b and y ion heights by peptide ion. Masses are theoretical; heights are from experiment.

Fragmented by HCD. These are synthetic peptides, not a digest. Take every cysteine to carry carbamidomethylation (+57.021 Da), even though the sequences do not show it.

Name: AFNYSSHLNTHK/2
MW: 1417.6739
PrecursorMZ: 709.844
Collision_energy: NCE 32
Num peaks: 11
147.113 60 y_1
219.113 54 b_2
284.172 55 y_2
333.156 62 b_3
543.770 32 y_9²⁺
600.791 47 y_10²⁺
749.405 31 y_6
836.437 31 y_7
923.469 100 y_8
1086.533 45 y_9
1200.576 56 y_10

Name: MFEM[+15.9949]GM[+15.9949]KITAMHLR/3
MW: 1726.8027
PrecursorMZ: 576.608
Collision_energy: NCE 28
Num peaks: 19
175.119 15 y_1
278.655 4 y_4²⁺
279.116 30 b_2
288.203 6 y_2
364.697 3 y_6²⁺
408.159 11 b_3
425.262 10 y_3
500.719 3 b_8²⁺
551.242 4 b_9²⁺
556.302 15 y_4
558.804 17 y_9²⁺
587.315 25 y_10²⁺
627.340 19 y_5
660.833 39 y_11²⁺
725.354 95 y_12²⁺
728.387 36 y_6
759.251 3 b_6
798.888 100 y_13²⁺
887.346 4 b_7

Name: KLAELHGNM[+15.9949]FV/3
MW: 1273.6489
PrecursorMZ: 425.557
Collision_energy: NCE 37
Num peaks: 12
118.086 35 y_1
242.186 9 b_2
265.155 7 y_2
313.223 5 b_3
346.708 39 b_6²⁺
375.219 44 b_7²⁺
432.240 100 b_8²⁺
442.266 8 b_4
555.350 18 b_5
692.409 8 b_6
749.430 5 b_7
863.473 7 b_8

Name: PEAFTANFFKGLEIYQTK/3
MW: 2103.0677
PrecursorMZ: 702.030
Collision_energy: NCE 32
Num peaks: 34
147.113 24 y_1
227.103 100 b_2
248.160 54 y_2
270.145 2 y_4²⁺
298.140 55 b_3
376.219 22 y_3
445.208 13 b_4
539.282 37 y_4
546.256 7 b_5
605.798 4 b_11²⁺
613.843 3 y_10²⁺
617.293 10 b_6
652.366 18 y_5
662.340 3 b_12²⁺
687.377 6 y_11²⁺
726.862 6 b_13²⁺
731.336 15 b_7
744.398 10 y_12²⁺
779.917 10 y_13²⁺
781.409 18 y_6
783.404 5 b_14²⁺
830.441 27 y_14²⁺
878.404 11 b_8
894.493 9 y_7
903.975 21 y_15²⁺
939.493 40 y_16²⁺
951.515 60 y_8
979.488 5 b_17²⁺
1004.015 17 y_17²⁺
1079.609 28 y_9
1226.678 20 y_10
1373.746 8 y_11
1487.789 4 y_12
1558.826 4 y_13

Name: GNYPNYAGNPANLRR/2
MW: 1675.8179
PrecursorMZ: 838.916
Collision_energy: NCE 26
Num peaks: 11
172.072 6 b_2
175.119 45 y_1
671.852 100 y_12²⁺
726.437 15 y_6
753.384 17 y_13²⁺
780.331 15 b_7
810.406 27 y_14²⁺
951.396 14 b_9
1119.485 11 b_11
1342.698 11 y_12
1502.714 40 b_14